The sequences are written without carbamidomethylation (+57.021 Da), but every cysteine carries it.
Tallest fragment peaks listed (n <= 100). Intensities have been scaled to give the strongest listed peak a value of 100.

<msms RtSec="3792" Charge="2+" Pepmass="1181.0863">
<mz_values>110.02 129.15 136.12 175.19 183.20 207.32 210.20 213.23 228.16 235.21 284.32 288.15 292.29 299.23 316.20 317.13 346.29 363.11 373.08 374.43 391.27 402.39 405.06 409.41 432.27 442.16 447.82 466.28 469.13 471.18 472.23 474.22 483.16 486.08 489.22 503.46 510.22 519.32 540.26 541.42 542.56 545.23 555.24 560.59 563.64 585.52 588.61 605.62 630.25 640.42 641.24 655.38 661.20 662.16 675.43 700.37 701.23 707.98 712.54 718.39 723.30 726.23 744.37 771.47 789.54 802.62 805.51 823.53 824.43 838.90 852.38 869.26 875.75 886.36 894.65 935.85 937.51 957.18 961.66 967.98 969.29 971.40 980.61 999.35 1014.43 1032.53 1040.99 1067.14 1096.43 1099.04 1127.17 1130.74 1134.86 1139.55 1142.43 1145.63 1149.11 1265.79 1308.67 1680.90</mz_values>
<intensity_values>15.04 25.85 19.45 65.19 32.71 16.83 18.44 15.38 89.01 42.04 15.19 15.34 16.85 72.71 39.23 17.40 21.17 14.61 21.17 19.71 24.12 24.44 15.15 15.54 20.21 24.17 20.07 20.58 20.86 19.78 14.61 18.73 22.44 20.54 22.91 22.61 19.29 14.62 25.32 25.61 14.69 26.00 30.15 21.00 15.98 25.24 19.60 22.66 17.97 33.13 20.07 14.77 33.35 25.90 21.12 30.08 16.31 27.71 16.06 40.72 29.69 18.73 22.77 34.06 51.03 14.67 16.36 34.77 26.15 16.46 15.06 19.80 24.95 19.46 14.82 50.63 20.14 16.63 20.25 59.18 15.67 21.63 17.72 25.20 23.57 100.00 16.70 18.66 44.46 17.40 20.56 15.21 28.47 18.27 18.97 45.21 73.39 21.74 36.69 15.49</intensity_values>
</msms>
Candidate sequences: {"LNAQPHGASLYLPM(+15.99)EGLNTYR": 0.65, "INAQPHGASLYLPM(+15.99)EGLNTYR": 0.35}
Mass alone cannot separate the I and L versions.
Identified fragments (first sequence): 110.02 (imm. H) | 136.12 (imm. Y) | 175.19 (y1) | 210.20 (b2-H2O) | 228.16 (b2) | 299.23 (b3) | 661.20 (b6) | 700.37 (b7-H2O) | 718.39 (b7) | 723.30 (y6) | 771.47 (b8-H2O) | 789.54 (b8) | 852.38 (y7) | 967.98 (y17++) | 971.40 (b10-H2O) | 999.35 (y8) | 1096.43 (y9) | 1265.79 (b12)

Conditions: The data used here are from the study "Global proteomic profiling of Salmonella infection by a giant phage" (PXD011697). The sample was taken from Salmonella phage SPN3US. Conditions of this sample: material: cells; medium: M9CA medium with glucose. The protease used was trypsin. Run on Orbitrap Fusion Lumos. Fragment masses are of low resolution, good to about 0.5 m/z.